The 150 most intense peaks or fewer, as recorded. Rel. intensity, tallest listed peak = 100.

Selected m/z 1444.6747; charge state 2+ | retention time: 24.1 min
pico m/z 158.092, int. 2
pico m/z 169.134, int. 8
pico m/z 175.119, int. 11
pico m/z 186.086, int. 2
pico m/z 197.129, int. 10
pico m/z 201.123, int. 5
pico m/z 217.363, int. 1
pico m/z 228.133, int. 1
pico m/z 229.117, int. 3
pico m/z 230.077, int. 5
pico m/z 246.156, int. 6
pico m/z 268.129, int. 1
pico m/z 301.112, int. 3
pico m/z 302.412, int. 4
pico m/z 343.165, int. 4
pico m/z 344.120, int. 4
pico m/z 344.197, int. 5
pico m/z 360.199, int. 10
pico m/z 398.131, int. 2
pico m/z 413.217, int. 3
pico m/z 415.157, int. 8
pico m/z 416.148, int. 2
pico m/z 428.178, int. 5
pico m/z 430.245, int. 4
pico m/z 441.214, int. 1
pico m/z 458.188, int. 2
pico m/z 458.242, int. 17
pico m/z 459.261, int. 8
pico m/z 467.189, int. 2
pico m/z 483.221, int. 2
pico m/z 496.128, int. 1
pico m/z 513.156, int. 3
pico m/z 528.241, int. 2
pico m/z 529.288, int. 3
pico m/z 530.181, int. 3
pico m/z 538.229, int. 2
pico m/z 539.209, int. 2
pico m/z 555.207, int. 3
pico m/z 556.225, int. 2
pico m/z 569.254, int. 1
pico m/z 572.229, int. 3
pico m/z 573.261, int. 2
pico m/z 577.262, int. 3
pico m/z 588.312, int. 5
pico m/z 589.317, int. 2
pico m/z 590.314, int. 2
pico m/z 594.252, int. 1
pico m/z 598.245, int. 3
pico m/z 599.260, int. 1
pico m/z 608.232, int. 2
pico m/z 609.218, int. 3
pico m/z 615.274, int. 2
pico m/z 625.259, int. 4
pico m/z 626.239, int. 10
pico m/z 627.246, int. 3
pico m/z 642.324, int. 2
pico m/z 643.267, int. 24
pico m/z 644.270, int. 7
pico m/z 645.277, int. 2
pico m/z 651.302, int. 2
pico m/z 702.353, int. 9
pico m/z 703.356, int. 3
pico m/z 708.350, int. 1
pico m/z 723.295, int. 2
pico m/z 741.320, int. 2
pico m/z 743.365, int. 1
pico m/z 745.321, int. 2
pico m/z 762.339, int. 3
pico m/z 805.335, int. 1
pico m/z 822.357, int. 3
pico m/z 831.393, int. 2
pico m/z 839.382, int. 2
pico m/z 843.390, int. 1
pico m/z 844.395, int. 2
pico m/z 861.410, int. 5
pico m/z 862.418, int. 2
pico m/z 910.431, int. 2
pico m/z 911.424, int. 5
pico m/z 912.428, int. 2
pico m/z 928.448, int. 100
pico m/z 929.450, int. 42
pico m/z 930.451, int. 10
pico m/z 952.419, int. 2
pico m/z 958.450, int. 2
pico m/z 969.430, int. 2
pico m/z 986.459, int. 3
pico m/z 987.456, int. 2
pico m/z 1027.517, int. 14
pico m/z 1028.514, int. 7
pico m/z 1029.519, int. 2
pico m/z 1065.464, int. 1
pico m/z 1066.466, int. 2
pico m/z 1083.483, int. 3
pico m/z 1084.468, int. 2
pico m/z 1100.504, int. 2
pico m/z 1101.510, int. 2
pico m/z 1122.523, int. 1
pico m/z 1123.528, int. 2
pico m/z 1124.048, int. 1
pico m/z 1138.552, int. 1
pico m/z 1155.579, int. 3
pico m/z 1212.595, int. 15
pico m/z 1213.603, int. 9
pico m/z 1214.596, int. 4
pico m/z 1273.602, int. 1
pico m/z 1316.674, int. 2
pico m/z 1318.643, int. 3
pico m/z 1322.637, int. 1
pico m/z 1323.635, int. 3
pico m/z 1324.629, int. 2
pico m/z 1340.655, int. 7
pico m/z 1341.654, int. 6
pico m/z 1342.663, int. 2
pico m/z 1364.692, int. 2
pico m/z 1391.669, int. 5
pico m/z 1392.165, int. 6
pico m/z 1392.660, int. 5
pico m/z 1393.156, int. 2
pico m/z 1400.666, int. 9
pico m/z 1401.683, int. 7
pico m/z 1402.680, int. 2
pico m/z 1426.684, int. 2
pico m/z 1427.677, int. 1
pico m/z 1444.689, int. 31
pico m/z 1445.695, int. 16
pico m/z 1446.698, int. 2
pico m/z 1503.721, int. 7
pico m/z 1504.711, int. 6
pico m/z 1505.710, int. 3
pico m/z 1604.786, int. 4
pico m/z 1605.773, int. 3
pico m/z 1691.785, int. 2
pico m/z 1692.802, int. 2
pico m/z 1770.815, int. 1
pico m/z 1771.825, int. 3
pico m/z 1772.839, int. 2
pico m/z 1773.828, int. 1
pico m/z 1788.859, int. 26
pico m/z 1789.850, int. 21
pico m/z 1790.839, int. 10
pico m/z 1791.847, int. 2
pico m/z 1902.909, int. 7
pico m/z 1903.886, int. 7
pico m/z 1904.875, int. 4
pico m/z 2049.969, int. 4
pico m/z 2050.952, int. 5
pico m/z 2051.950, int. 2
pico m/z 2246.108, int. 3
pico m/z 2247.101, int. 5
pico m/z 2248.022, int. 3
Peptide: DINDNAPVFNPSTYQGQVPENEVNAR
Reliability: almost certain
Alternatives: nothing close
Elemental formula: C123H186N36O45
Theoretical neutral mass: 2887.3373 Da
Precursor error: -0.8 ppm
Intensity explained: 73%
Protein match: Cadherin-1 (Cdh1, P09803)
Residues the ladder does not order: D1-I2, P7-V8
Interpreted peaks: 158.092 is y_1-NH3, 169.134 is internal PV-CO, 175.119 is y_1, 186.086 is internal NA, 197.129 is internal PV, 201.123 is a_2, 228.133 is internal IN, 229.117 is b_2, 230.077 is internal ND, 246.156 is y_2, 301.112 is internal DNA, 343.165 is b_3, 344.120 is internal NDN, 344.197 is internal PVF, 360.199 is y_3, 413.217 is internal QGQV, 415.157 is internal NDNA, 458.188 is b_4, 458.242 is internal PVFN, 459.261 is y_4, 555.207 is b_5-NH3, 569.254 is internal PENEV, 572.229 is b_5, 577.262 is internal PSTYQ, 588.312 is y_5, 589.317 is y_5 iso1, 615.274 is a_6, 625.259 is b_6-H2O, 626.239 is b_6-NH3, 627.246 is b_6-NH3 iso1, 642.324 is internal PVFNPS, 643.267 is b_6, 644.270 is b_6 iso1, 645.277 is b_6 iso2, 702.353 is y_6, 703.356 is y_6 iso1, 723.295 is b_7-NH3, 743.365 is y_13-H2O++, 822.357 is b_8-NH3, 831.393 is y_7, 839.382 is b_8, 910.431 is y_8-H2O, 911.424 is y_8-NH3, 912.428 is y_8-NH3 iso1, 928.448 is y_8, 929.450 is y_8 iso1, 930.451 is y_8 iso2, 969.430 is b_9-NH3, 986.459 is b_9, 987.456 is b_9 iso1, 1027.517 is y_9, 1028.514 is y_9 iso1, 1029.519 is y_9 iso2, 1083.483 is b_10-NH3, 1100.504 is b_10, 1101.510 is b_10 iso1, 1123.528 is y_20++, 1138.552 is y_10-NH3, 1155.579 is y_10, 1212.595 is y_11, 1213.603 is y_11 iso1, 1214.596 is y_11 iso2, 1273.602 is y_23++, 1322.637 is y_12-H2O, 1323.635 is y_12-NH3, 1324.629 is y_12-NH3 iso1, 1340.655 is y_12, 1341.654 is y_12 iso1, 1342.663 is y_12 iso2, 1503.721 is y_13, 1504.711 is y_13 iso1, 1505.710 is y_13 iso2, 1604.786 is y_14, 1691.785 is y_15, 1692.802 is y_15 iso1, 1770.815 is y_16-H2O, 1771.825 is y_16-NH3, 1772.839 is y_16-NH3 iso1, 1773.828 is y_16-NH3 iso2, 1788.859 is y_16, 1789.850 is y_16 iso1, 1790.839 is y_16 iso2, 1791.847 is y_16 iso3, 1902.909 is y_17, 2049.969 is y_18, 2246.108 is y_20, 2247.101 is y_20 iso1

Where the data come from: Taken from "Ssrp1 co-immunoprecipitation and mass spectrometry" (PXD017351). Species of origin: Mus musculus. Protease: trypsin. For these measurements the instrument was Q Exactive and fragmentation was done by HCD.